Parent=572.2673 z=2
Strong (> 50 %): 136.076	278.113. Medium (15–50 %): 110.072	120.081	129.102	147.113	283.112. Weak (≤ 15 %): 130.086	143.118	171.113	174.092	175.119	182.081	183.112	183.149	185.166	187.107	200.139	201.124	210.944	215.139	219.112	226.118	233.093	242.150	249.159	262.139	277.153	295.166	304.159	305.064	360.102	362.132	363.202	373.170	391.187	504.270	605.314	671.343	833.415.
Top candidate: M[Oxidation]YDLTLEDK
How sure: firm, 99%
Modified residues: oxidation on M1; Chemical formula: C49H78N10O19S; Monoisotopic mass: 1142.5165 Da; Mass error: +3.1 ppm; Backbone bonds with an ion: 6 of 8; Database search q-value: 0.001; Species: Bacillus subtilis; Precursor neutral mass: 1142.520 Da; Order taken from the database: M1-Y2, D3-L4
Marked peaks: y1-H2O 129.102, y1-NH3 130.086, immonium Y 136.076, y1 147.113, internal-LT 215.139, y2 262.139, a2 283.112, b3-CH4SO 362.132, y3-H2O 373.170, y3 391.187, y4 504.270, y5 605.314, y7 833.415

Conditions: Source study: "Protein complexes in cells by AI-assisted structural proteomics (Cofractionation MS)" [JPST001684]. Species of origin: Bacillus subtilis subsp. subtilis str. 168. Sample conditions: strain: 168. Protein cleavage by trypsin. What were the spectra measured on? Q Exactive.